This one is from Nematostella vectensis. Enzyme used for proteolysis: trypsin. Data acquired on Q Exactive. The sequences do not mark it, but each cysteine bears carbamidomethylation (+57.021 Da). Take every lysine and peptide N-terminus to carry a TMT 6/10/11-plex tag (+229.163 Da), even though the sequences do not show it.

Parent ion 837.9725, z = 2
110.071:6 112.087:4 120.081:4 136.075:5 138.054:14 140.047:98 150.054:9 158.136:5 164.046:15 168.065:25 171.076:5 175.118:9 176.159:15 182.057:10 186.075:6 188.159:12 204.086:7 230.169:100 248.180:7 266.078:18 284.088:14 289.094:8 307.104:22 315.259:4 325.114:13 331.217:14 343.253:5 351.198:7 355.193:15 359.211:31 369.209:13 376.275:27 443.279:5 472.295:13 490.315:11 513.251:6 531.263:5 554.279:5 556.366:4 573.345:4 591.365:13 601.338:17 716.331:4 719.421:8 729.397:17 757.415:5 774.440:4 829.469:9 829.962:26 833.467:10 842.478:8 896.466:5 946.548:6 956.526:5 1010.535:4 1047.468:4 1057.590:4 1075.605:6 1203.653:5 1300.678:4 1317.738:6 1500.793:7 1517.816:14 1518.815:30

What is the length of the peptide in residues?
It contains 10 residues.

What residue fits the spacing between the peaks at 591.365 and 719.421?
The gap equals 128.056 and corresponds to glutamine (Q), which has a residue mass of 128.059.

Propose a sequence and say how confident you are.
- EIEQLNQTNK (almost certain, 99%)

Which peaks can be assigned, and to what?
230.169 (cleaved tag); 331.217 (a(1)); 359.211 (b(1)); 376.275 (y(1)); 472.295 (b(2)); 490.315 (y(2)); 573.345 (a(3)); 591.365 (y(3)); 601.338 (b(3)); 719.421 (y(4)); 729.397 (b(4)); 833.467 (y(5)); 842.478 (b(5)); 946.548 (y(6)); 956.526 (b(6)); 1057.590 (y(7)-NH3); 1203.653 (y(8))

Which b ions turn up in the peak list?
b1, b2, b3, b4, b5 and b6.